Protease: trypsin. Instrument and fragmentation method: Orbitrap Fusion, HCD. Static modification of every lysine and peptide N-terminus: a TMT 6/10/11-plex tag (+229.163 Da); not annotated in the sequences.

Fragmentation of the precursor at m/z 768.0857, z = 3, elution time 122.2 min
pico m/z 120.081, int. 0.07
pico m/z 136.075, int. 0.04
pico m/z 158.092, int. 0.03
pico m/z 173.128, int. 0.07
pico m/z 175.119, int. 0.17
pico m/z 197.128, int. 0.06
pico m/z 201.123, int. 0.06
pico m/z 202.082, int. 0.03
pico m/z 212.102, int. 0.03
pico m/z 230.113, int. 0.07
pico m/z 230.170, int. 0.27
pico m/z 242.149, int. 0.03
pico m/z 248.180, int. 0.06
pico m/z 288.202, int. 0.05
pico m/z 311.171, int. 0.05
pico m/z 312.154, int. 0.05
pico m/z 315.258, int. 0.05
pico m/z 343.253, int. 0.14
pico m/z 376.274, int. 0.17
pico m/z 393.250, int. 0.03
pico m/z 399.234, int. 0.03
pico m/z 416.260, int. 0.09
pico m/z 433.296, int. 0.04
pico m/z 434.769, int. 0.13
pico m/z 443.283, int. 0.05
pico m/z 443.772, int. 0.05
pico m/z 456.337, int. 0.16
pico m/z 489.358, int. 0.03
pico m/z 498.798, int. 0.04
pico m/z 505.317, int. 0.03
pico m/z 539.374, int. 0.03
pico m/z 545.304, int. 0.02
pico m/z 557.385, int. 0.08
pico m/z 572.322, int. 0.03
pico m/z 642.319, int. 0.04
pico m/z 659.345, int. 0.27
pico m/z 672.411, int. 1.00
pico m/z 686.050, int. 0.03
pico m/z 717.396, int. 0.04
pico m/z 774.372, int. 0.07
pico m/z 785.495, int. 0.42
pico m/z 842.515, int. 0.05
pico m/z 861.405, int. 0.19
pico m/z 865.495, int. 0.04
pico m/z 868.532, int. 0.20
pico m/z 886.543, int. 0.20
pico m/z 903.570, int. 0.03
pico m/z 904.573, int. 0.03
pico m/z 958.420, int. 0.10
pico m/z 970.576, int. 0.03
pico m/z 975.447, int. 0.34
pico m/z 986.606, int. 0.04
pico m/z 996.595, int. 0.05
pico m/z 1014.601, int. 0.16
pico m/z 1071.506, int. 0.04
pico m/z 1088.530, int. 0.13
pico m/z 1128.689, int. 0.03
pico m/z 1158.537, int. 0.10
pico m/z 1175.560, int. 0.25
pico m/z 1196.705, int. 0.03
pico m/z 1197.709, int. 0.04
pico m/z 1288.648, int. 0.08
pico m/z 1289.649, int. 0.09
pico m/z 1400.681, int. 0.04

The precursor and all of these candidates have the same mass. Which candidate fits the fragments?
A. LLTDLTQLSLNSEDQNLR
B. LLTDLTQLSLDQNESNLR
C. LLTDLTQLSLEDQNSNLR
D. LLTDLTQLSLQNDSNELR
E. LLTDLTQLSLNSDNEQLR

E: LLTDLTQLSLNSDNEQLR.

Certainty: 99%
Peak assignments:
y1-NH3 158.092
internal LS-CO 173.128
y1 175.119
internal LS 201.123
internal NS 202.082
internal TQ-H2O 212.102
internal TQ 230.113
cleaved tag 230.170
internal QL 242.149
y2 288.202
a1 315.258
b1 343.253
y3-NH3 399.234
y3 416.260
b2 456.337
b3-H2O 539.374
y4 545.304
b3 557.385
y5-NH3 642.319
y5 659.345
b4 672.411
y6 774.372
b5 785.495
y7 861.405
b6-H2O 868.532
b6 886.543
y8-NH3 958.420
y8 975.447
a7 986.606
b7-H2O 996.595
b7 1014.601
y9-NH3 1071.506
y9 1088.530
y10-NH3 1158.537
y10 1175.560
b9-H2O 1196.705
b9-H2O iso1 1197.709
y11 1288.648
y11 iso1 1289.649